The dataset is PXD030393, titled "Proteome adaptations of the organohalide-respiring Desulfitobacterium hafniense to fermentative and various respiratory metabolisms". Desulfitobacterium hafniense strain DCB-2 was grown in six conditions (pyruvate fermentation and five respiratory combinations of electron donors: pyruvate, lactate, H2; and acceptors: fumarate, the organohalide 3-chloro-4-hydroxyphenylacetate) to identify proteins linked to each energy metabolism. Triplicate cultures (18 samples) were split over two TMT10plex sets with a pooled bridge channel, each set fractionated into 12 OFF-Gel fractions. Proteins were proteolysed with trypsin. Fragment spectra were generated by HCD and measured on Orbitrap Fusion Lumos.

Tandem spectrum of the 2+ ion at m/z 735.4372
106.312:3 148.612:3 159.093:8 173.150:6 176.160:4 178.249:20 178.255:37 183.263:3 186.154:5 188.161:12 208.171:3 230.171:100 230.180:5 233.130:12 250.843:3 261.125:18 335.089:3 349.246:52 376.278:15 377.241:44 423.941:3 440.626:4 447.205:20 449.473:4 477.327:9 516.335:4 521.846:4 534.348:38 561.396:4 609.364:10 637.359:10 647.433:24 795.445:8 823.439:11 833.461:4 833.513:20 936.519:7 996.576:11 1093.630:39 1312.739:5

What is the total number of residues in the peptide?
The peptide has 8 residues.

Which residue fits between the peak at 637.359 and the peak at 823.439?
gap=186.080; residue=tryptophan (W); residue mass=186.079

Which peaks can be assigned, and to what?
y1 at 376.278, y2 at 477.327, y3 at 534.348, y4 at 647.433, y5 at 833.513, y6 at 996.576, y7 at 1093.630, b1 at 377.241, b3 at 637.359, b4 at 823.439, b5 at 936.519, y3-H2O at 516.335, a1 at 349.246, a3 at 609.364, a4 at 795.445, int PY-CO at 233.130, int PY at 261.125, int PYW at 447.205, imm W at 159.093, intact tag at 230.171

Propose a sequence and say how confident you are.
[TMT6plex]-FPYWIGTK[TMT6plex]
Match probability: 99%
Runners-up: none